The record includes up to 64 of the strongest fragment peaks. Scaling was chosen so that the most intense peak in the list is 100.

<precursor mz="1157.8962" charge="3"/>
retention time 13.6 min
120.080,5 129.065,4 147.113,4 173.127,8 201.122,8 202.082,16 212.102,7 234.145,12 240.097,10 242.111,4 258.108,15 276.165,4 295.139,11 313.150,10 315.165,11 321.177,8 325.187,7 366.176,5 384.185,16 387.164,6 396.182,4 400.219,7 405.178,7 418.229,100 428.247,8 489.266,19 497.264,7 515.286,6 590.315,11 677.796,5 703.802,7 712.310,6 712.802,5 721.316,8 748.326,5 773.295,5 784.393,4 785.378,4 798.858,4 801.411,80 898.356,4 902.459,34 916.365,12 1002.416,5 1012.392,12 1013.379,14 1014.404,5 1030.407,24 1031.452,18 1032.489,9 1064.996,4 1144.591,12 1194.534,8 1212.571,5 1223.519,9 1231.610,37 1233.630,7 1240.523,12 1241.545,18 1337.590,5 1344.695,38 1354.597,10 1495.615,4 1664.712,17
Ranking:
* EQFMENHNPINSATSISNIISIETPNTAPSSK (prob. 99%)
Chemical formula: C147H235N41O54S
Calculated monoisotopic mass: 3470.6624 Da
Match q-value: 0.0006
Ions assigned:
y1 147.11
y2 234.15
y3 321.18
y4 418.23
y5 489.27
y6 590.32
y8 801.41
y9 902.46
y11 1144.59
y12 1231.61
y13 1344.70
b2 258.11
b3 405.18
b7 916.37
b8 1030.41
b11 1354.60
b11++ 677.80
b12++ 721.32
y4-H2O 400.22
y8-NH3 784.39
b2-H2O 240.10
b3-H2O 387.16
b7-H2O 898.36
b8-H2O 1012.39
b8-NH3 1013.38
b10-NH3 1223.52
b12-H2O++ 712.31
b12-NH3++ 712.80
b13-NH3 1495.62
b13-NH3++ 748.33
b22-NH3++ 1212.57
a8 1002.42
int SI-CO 173.13
int SI 201.12
int NS 202.08
int NP 212.10
int TPN-H2O 295.14
int TPN 313.15
int INS 315.17
int NPI 325.19
int PNTA 384.19
int ISNI 428.25
imm. F 120.08

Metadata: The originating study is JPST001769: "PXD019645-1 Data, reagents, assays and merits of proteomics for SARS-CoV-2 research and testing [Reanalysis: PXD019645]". Protease for the digest: trypsin. Instrument: Orbitrap Fusion Lumos.